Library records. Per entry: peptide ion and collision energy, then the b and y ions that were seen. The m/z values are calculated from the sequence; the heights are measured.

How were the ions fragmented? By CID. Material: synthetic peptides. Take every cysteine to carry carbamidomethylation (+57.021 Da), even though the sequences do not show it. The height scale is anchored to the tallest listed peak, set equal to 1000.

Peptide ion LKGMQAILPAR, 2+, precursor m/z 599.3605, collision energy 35
175.119 Th, 26 [y1]
242.186 Th, 119 [b2]
246.156 Th, 9 [y2]
285.192 Th, 8 [y5++]
299.208 Th, 17 [b3]
315.176 Th, 12 [b6++]
343.209 Th, 315 [y3]
384.740 Th, 6 [y7++]
428.260 Th, 25 [b8++]
430.248 Th, 43 [b4]
450.260 Th, 7 [y8++]
456.293 Th, 358 [y4]
476.786 Th, 16 [b9++]
478.771 Th, 13 [y9++]
512.305 Th, 15 [b10++]
542.818 Th, 376 [y10++]
558.307 Th, 76 [b5]
569.377 Th, 267 [y5]
629.344 Th, 107 [b6]
640.414 Th, 291 [y6]
742.428 Th, 203 [b7]
768.473 Th, 332 [y7]
855.512 Th, 270 [b8]
899.513 Th, 93 [y8]
952.565 Th, 16 [b9]
956.535 Th, 1000 [y9]
1023.602 Th, 51 [b10]
1084.630 Th, 13 [y10]

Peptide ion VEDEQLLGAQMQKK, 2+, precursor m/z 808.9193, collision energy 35
229.118 Th, 6 [b2]
275.208 Th, 16 [y2]
344.145 Th, 43 [b3]
403.266 Th, 23 [y3]
452.258 Th, 21 [y8++]
473.188 Th, 30 [b4]
508.800 Th, 12 [y9++]
534.307 Th, 105 [y4]
572.829 Th, 23 [y10++]
601.246 Th, 56 [b5]
637.350 Th, 265 [y11++]
662.365 Th, 166 [y5]
694.864 Th, 466 [y12++]
714.330 Th, 156 [b6]
733.403 Th, 144 [y6]
735.867 Th, 12 [b13++]
759.385 Th, 95 [y13++]
790.424 Th, 1000 [y7]
827.415 Th, 84 [b7]
884.436 Th, 22 [b8]
903.508 Th, 517 [y8]
955.473 Th, 60 [b9]
1016.592 Th, 225 [y9]
1083.532 Th, 35 [b10]
1144.651 Th, 90 [y10]
1214.572 Th, 38 [b11]
1273.693 Th, 16 [y11]
1342.631 Th, 39 [b12]
1388.720 Th, 29 [y12]
1470.726 Th, 23 [b13]
1517.763 Th, 1 [y13]

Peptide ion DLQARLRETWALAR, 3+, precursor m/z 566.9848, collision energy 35
175.119 Th, 55 [y1]
180.124 Th, 1 [y3++]
229.118 Th, 56 [b2]
246.156 Th, 20 [y2]
292.661 Th, 1 [b5++]
349.203 Th, 3 [b6++]
357.177 Th, 19 [b3]
359.206 Th, 59 [y6++]
359.240 Th, 59 [y3]
427.254 Th, 112 [b7++]
428.214 Th, 18 [b4]
430.277 Th, 157 [y4]
491.775 Th, 138 [b8++]
501.778 Th, 38 [y8++]
542.299 Th, 41 [b9++]
558.320 Th, 136 [y9++]
584.315 Th, 40 [b5]
616.357 Th, 140 [y5]
635.339 Th, 29 [b10++]
636.370 Th, 14 [y10++]
670.857 Th, 234 [b11++]
671.889 Th, 81 [y11++]
697.399 Th, 36 [b6]
717.404 Th, 139 [y6]
727.399 Th, 1000 [b12++]
735.918 Th, 33 [y12++]
762.918 Th, 453 [b13++]
792.460 Th, 1 [y13++]
846.447 Th, 98 [y7]
853.500 Th, 5 [b7]
982.543 Th, 1 [b8]
1002.548 Th, 1 [y8]
1083.591 Th, 1 [b9]
1115.632 Th, 1 [y9]
1269.670 Th, 1 [b10]
1340.707 Th, 1 [b11]